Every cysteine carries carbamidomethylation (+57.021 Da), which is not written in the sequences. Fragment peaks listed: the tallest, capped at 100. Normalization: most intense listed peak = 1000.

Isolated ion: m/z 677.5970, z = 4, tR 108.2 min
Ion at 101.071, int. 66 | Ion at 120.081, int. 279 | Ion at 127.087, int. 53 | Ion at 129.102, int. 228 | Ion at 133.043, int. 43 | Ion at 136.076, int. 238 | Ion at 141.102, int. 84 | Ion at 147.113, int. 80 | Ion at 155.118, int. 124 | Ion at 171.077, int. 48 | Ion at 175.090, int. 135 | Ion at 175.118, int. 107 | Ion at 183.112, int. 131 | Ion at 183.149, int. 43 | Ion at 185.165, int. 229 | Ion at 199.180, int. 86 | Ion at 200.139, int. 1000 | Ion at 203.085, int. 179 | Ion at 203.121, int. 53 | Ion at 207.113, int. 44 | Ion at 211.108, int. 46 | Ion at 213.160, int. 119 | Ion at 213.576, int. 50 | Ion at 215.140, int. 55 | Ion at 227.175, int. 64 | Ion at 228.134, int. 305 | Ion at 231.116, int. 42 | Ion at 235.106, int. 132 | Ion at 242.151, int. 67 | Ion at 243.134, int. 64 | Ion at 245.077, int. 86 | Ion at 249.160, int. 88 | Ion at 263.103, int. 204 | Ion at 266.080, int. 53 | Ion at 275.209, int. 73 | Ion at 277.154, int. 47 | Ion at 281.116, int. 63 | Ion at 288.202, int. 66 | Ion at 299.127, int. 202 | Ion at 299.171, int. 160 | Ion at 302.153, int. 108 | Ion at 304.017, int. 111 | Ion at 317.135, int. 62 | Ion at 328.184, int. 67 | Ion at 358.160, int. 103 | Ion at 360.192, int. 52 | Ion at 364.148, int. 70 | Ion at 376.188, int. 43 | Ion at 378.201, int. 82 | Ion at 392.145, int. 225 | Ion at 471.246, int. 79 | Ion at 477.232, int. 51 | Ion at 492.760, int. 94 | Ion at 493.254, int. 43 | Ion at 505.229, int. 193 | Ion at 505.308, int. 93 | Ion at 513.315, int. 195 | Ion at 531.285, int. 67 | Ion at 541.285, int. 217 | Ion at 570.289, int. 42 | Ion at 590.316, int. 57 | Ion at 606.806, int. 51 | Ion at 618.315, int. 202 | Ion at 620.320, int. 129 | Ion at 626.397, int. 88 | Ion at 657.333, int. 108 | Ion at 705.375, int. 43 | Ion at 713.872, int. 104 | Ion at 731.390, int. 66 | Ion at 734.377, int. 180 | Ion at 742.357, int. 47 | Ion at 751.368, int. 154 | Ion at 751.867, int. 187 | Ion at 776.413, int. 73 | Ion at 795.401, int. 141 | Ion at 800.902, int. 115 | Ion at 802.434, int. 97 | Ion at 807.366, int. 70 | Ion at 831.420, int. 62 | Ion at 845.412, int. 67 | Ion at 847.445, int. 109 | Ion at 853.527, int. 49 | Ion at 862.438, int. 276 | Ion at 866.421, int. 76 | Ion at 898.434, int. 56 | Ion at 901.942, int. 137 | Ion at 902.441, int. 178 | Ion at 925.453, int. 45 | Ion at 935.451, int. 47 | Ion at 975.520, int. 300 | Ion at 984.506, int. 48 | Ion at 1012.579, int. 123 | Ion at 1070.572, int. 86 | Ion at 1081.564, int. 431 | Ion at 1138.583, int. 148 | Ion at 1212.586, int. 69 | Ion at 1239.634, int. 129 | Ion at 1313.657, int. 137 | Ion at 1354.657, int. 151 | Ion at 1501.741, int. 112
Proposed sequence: FDEILIQSTAYITMPHAASDEVKK
ID confidence: near certain, 99%
PTMs: none; Theoretical neutral mass: 2706.3575 Da; Share of listed intensity explained: 34%; Bonds covered: 16 of 23; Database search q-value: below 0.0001; Observed mass: 2706.359 Da
Annotation: 101.071 [imm(Q)], 120.081 [imm(F)], 129.102 [y1-H2O], 136.076 [imm(Y)], 147.113 [y1], 235.106 [a2], 263.103 [b2], 275.209 [y2], 358.160 [DEI internal], 360.192 [YIT-H2O internal], 364.148 [a3], 378.201 [YIT internal], 392.145 [b3], 471.246 [DEIL internal], 477.232 [a4], 492.760 [y9²⁺], 505.229 [b4], 541.285 [y10²⁺], 590.316 [a5], 606.806 [y11²⁺], 618.315 [b5], 657.333 [y12²⁺], 705.375 [y6], 713.872 [y13²⁺], 731.390 [b6], 776.413 [y7], 795.401 [y14²⁺], 847.445 [y8], 984.506 [y9], 1081.564 [y10], 1313.657 [y12]

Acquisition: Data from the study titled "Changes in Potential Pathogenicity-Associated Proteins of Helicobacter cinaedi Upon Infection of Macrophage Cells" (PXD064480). Taxonomy: Helicobacter cinaedi CCUG 18818 = ATCC BAA-847. Conditions of this sample: strain: ATCC BAA-847. Protein cleavage by trypsin. Spectra were acquired on Q Exactive HF.